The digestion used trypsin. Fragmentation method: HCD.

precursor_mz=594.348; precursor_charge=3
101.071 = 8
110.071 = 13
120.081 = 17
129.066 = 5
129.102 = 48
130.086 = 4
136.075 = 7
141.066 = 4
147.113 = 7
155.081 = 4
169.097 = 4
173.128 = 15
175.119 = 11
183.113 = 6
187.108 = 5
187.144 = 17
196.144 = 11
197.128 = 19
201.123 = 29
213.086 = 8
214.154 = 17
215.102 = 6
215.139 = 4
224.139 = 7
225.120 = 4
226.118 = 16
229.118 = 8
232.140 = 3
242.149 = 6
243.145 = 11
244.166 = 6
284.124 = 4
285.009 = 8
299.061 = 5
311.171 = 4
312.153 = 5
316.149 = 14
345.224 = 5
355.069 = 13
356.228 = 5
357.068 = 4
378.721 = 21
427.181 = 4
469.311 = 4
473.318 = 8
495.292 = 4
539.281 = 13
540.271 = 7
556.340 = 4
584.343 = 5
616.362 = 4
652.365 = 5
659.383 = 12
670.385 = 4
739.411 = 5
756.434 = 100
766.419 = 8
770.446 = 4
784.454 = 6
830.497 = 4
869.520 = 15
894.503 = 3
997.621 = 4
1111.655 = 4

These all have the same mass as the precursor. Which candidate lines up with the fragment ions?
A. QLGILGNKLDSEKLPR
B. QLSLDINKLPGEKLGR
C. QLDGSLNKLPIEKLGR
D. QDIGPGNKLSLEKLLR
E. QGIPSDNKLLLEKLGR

Best fit: B
b and y ion matches: 3 for A, 12 for B, 6 for C, 1 for D and 4 for E.

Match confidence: almost certain
Assigned peaks: a1 (101.071); int. PG (155.081); int. LS-CO (173.128); y1 (175.119); int. LS-H2O (183.113); int. LS (201.123); a2 (214.154); b2-H2O (224.139); b2-NH3 (225.120); int. LD (229.118); y2 (232.140); b2 (242.149); int. NK (243.145); int. PGE (284.124); b3-H2O (311.171); b3-NH3 (312.153); int. SLD (316.149); y3 (345.224); int. INK (356.228); y7++ (378.721); int. INKL (469.311); y4 (473.318); b5-H2O (539.281); b5-NH3 (540.271); b6-H2O (652.365); y6 (659.383); y7-NH3 (739.411); y7 (756.434); y14++ (770.446); y8 (869.520); b8-H2O (894.503); y9 (997.621); y10 (1111.655)